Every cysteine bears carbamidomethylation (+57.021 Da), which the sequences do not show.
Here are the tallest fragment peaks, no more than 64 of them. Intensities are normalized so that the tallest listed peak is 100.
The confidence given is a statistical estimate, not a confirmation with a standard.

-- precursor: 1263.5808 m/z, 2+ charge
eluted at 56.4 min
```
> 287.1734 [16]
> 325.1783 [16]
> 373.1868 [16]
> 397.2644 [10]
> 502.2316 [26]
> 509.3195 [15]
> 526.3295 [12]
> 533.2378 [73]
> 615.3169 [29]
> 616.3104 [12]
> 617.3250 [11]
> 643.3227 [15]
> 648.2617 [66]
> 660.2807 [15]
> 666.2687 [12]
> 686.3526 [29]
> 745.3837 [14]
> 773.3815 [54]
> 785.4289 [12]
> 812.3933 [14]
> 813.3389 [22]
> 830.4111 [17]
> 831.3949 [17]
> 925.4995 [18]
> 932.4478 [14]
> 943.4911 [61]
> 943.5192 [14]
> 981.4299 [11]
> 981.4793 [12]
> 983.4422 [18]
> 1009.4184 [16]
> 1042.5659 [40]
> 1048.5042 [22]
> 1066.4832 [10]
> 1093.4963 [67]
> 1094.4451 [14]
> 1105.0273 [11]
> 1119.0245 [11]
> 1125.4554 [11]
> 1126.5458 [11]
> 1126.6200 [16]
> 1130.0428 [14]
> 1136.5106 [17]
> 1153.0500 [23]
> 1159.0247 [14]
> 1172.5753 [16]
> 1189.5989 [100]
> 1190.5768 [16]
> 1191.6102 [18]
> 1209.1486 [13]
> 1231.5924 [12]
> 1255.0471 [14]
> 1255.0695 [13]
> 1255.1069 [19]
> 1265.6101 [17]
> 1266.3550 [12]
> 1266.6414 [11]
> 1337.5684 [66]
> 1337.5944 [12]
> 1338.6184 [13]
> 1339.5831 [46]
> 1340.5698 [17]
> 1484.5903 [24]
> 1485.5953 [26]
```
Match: VLECLASGIVM[Oxidation]PDGSGIYDPCEK (firm)
Theoretical neutral mass: 2525.1488 Da; Mass error: -0.7 ppm; Backbone bonds with an ion: 11 of 22; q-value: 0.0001; Protein match: Interleukin enhancer-binding factor 3 (ILF3, Q12906); Measured neutral mass: 2525.147 Da; Stretches of unproven order: V1-C4, P12-S15, G16-Y18, P20-K23
Peak identities: {"y4": 533.2378, "y5": 648.2617, "y8": 981.4299, "y12": 1337.5684, "y13": 1484.5903, "b4": 502.2316, "b5": 615.3169, "b6": 686.3526, "b7": 773.3815, "b8": 830.4111, "b9": 943.4911, "b10": 1042.5659, "b11": 1189.5989, "y12-18^2+": 660.2807, "b8-18": 812.3933, "p-17^2+": 1255.0695, "y13 isotope": 1485.5953}

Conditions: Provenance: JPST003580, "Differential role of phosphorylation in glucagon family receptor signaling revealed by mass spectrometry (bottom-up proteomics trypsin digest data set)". The sample under study is from Homo sapiens. The sample: strain: FreeStyle 293-F; material: cells; treatment: GIP (1-42); dose: 1 µM; time: 10 min. Proteins were cut into peptides with trypsin.